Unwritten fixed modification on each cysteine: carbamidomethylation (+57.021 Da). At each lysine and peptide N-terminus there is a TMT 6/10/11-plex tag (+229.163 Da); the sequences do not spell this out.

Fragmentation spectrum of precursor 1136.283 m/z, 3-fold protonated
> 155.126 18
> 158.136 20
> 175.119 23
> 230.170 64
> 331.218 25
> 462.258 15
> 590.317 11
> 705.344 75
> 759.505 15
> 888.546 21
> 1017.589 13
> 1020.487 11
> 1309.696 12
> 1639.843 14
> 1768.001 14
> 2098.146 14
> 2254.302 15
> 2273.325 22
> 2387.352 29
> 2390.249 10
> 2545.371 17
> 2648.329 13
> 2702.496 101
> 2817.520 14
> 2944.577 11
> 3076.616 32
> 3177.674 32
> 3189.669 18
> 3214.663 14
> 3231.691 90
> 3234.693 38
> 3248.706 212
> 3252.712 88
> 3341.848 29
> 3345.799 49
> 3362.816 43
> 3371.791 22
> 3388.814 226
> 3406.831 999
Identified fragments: 175.119 is y1; 230.170 is intact tag; 331.218 is b1; 462.258 is b2; 590.317 is b3; 705.344 is b4; 759.505 is y4; 888.546 is y5; 1017.589 is y6; 1020.487 is b7; 1309.696 is y8; 1639.843 is b10; 1768.001 is y10; 2098.146 is b12; 2254.302 is y12-18; 2387.352 is y13; 2390.249 is b14; 2648.329 is b16; 2702.496 is y16; 2817.520 is y17; 3076.616 is y19; 3406.831 is prec
Candidate sequences:
1. TMQDSVEDFKTKYEEEINKR, confident, 99%
Mods: only the fixed ones
Calculated monoisotopic mass: 3405.8261 Da
Intensity explained: 62%
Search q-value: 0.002
Protein match: Keratin, type II cytoskeletal 4 (KRT4, P19013)
Residues: 215-234
Species: Homo sapiens
Residues whose order the peaks leave open: S5-E7, D8-K10, T11-K12, Y13-E14, I17-K19

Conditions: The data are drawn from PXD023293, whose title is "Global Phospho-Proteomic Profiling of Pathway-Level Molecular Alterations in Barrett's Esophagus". Species of origin: Homo sapiens. Experimental condition: material: esophageal biopsy; multiplexed: Barrett's esophagus, paired adjacent normal and non-Barrett's control biopsies. Proteins were proteolysed with trypsin. The peptides were measured on Q Exactive HF-X. Fragment peaks have been charge-reduced to 1+ wherever their charge could be determined.